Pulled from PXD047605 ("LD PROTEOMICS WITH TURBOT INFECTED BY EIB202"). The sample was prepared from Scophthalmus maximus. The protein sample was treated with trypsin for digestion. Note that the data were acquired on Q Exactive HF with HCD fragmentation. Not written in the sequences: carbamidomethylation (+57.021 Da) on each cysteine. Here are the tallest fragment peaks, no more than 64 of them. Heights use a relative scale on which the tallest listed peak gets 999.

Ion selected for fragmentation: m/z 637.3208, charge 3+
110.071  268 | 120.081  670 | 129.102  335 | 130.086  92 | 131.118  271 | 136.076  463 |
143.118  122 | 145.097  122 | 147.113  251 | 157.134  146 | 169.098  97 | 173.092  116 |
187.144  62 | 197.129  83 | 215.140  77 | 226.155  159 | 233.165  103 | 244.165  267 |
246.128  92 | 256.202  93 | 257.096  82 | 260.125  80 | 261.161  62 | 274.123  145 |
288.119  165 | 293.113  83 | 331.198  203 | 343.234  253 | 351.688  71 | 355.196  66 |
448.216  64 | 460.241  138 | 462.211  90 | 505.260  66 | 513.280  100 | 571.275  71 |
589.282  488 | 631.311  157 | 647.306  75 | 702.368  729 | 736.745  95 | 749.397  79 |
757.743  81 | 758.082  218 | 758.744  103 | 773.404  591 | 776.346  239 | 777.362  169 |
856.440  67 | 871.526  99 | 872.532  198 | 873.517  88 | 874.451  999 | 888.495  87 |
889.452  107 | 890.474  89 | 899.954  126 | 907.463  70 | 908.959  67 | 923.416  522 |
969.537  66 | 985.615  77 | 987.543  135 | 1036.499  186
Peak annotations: [(120.081, "F immonium"), (129.102, "y1-H2O"), (130.086, "y1-NH3"), (136.076, "Y immonium"), (145.097, "int. TA-CO"), (147.113, "y1"), (169.098, "b3-H2O 2+"), (173.092, "int. TA"), (187.144, "int. LT-CO"), (197.129, "int. LT-H2O"), (215.140, "int. LT"), (226.155, "b2"), (233.165, "int. FL-CO"), (244.165, "y2"), (261.161, "int. FL"), (293.113, "int. EY"), (331.198, "y3"), (351.688, "y6 2+"), (355.196, "b3"), (460.241, "y4"), (462.211, "b7 2+"), (571.275, "y5-H2O"), (589.282, "y5"), (631.311, "precursor-H2O 3+"), (647.306, "b5"), (702.368, "y6"), (773.404, "y7"), (776.346, "b6"), (856.440, "y8-H2O"), (874.451, "y8"), (923.416, "b7"), (987.543, "y9"), (1036.499, "b8")]
ID: PKEEYEFLTAIEESPK (very strong)
PTMs: none | Molecular formula: C87H132N18O30 | Theoretical neutral mass: 1908.9357 Da | Error: +2.6 ppm | Matched intensity: 68% | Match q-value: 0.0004 | From protein: Rho GDP-dissociation inhibitor 1 (ARHGDIA, A0A2U9CRB7) | Species: Scophthalmus maximus